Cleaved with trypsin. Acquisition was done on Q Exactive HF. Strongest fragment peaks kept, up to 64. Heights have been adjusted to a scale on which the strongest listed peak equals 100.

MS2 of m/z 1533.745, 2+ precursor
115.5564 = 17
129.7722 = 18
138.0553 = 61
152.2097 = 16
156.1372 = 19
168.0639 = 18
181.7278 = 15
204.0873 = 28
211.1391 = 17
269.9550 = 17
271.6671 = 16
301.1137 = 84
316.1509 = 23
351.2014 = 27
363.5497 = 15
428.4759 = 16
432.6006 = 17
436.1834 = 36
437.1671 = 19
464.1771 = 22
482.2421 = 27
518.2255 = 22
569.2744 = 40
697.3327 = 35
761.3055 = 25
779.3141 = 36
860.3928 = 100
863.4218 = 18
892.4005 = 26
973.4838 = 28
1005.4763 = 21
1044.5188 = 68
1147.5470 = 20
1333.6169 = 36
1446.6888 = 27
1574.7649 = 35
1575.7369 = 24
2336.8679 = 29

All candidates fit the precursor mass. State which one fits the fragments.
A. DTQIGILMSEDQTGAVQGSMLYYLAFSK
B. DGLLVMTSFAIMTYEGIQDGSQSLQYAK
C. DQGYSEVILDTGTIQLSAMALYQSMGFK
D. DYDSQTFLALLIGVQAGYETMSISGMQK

C
b and y ions with a match: 0 for A, 0 for B, 15 for C and 0 for D.

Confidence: 0.99
Fragment annotation:
m/z 301.1137: b3
m/z 316.1509: internal SEV
m/z 351.2014: y3
m/z 436.1834: a4
m/z 437.1671: internal GYSE
m/z 464.1771: b4
m/z 482.2421: y4
m/z 569.2744: y5
m/z 697.3327: y6
m/z 761.3055: b7-H2O
m/z 779.3141: b7
m/z 860.3928: y7
m/z 892.4005: b8
m/z 973.4838: y8
m/z 1005.4763: b9
m/z 1044.5188: y9
m/z 1333.6169: y12
m/z 1446.6888: y13
m/z 1574.7649: y14